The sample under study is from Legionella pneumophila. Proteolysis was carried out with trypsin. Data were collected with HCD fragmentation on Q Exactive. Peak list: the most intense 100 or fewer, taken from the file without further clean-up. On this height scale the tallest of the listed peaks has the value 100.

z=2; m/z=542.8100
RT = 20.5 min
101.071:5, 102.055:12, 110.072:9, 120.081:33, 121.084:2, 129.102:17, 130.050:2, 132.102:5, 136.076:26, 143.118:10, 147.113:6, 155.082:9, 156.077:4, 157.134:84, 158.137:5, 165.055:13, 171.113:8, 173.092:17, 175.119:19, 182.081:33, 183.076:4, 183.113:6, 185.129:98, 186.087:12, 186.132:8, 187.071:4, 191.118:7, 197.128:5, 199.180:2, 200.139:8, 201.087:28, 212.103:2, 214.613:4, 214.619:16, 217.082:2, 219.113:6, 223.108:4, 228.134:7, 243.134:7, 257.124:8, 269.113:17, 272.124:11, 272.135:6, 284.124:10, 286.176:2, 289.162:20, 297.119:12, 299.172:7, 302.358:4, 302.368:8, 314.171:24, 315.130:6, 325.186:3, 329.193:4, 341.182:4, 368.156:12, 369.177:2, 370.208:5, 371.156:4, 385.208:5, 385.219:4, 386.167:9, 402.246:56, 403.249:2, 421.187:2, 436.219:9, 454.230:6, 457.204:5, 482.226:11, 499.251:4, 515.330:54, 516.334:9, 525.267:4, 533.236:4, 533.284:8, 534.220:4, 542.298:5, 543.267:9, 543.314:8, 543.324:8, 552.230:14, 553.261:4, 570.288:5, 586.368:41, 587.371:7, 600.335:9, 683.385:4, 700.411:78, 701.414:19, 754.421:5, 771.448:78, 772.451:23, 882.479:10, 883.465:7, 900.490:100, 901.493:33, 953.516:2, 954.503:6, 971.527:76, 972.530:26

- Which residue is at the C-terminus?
  Arginine, R.

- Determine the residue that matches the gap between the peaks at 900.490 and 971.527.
  Peak-to-peak difference 71.037; matches alanine (A), residue mass 71.037.

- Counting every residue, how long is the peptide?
  Residue count: 10.

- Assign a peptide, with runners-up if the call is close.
  IAEANAIINR (very strong)

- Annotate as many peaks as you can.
  102.055 = imm(E); 157.134 = a2; 158.137 = a2 isotope; 173.092 = int(AE-CO); 175.119 = y1; 183.076 = int(AE-H2O); 185.129 = b2; 186.087 = int(AN); 186.132 = b2 isotope; 200.139 = int(IN-CO); 201.087 = int(AE); 228.134 = int(IN); 257.124 = int(ANA); 272.124 = int(AEA); 272.135 = y2-NH3; 286.176 = a3; 289.162 = y2; 297.119 = int(EAN-H2O); 299.172 = int(NAI); 314.171 = b3; 315.130 = int(EAN); 370.208 = int(ANAI); 385.208 = b4; 385.219 = y3-NH3; 386.167 = int(AEAN); 402.246 = y3; 403.249 = y3 isotope; 482.226 = b5-NH3; 499.251 = b5; 515.330 = y4; 516.334 = y4 isotope; 553.261 = b6-NH3; 570.288 = b6; 586.368 = y5; 587.371 = y5 isotope; 700.411 = y6; 701.414 = y6 isotope; 754.421 = y7-NH3; 771.448 = y7; 772.451 = y7 isotope; 882.479 = y8-H2O; 883.465 = y8-NH3; 900.490 = y8; 901.493 = y8 isotope; 953.516 = y9-H2O; 954.503 = y9-NH3; 971.527 = y9; 972.530 = y9 isotope